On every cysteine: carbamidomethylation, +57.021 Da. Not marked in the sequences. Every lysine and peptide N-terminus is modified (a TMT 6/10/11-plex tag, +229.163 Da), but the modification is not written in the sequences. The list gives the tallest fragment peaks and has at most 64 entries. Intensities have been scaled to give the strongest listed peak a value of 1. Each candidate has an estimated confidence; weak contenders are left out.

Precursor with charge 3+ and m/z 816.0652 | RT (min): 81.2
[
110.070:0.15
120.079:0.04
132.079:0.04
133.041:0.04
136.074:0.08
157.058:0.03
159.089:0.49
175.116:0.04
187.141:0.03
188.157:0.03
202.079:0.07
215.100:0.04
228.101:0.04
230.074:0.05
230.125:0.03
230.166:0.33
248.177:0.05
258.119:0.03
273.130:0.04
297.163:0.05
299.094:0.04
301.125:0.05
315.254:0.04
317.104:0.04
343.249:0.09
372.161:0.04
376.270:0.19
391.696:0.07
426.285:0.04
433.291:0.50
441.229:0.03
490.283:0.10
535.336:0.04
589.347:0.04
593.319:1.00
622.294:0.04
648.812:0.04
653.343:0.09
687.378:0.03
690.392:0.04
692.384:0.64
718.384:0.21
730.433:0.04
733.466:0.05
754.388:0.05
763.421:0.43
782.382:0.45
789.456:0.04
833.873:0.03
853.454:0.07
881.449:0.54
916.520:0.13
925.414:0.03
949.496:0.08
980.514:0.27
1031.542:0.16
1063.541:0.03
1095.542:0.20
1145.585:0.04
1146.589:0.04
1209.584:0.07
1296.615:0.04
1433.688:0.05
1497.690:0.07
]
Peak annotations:
m/z 376.270: y1
m/z 433.291: y2
m/z 593.319: y3
m/z 297.163: y3++
m/z 692.384: y4
m/z 763.421: y5
m/z 949.496: y6
m/z 1063.541: y7
m/z 343.249: b1
m/z 490.283: b2
m/z 653.343: b3
m/z 782.382: b4
m/z 881.449: b5
m/z 980.514: b6
m/z 1095.542: b7
m/z 1209.584: b8
m/z 1296.615: b9
m/z 1497.690: b11
m/z 426.285: b2-CH4SO
m/z 589.347: b3-CH4SO
m/z 718.384: b4-CH4SO
m/z 916.520: b6-CH4SO
m/z 1031.542: b7-CH4SO
m/z 1145.585: b8-CH4SO
m/z 1433.688: b11-CH4SO
m/z 315.254: a1
m/z 754.388: a4
m/z 853.454: a5
m/z 202.079: int NS
m/z 215.100: int VD
m/z 230.074: int DN
m/z 230.125: int WA-CO
m/z 258.119: int WA
m/z 273.130: int NW-CO
m/z 299.094: int DNS-H2O
m/z 301.125: int NW
m/z 317.104: int DNS
m/z 372.161: int NWA
m/z 133.041: Imm-C(cam)
m/z 136.074: Imm-Y
m/z 159.089: Imm-W
m/z 230.166: cleaved tag
m/z 1146.589: b8-CH4SO isotope
First choice: LM[+15.9949]YEVVDNSSNWAVCGK (99%)
Calculated mass: 2445.2074 Da
Bond coverage: 16 of 16
From protein: Trafficking protein particle complex subunit 10 (Trappc10, Q3TLI0)
Residues: 1111-1127
Measured neutral mass: 2445.174 Da
Order not fixed by the main ion series: none

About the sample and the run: Organism: Mus musculus. Sample conditions: run type: fraction series; material: striatum; mixed conditions: vehicle + L-dopa and sitagliptin + L-dopa; fraction: fraction 09. The digestion used trypsin. Instrument: Orbitrap Exploris 240 (fragmentation by HCD).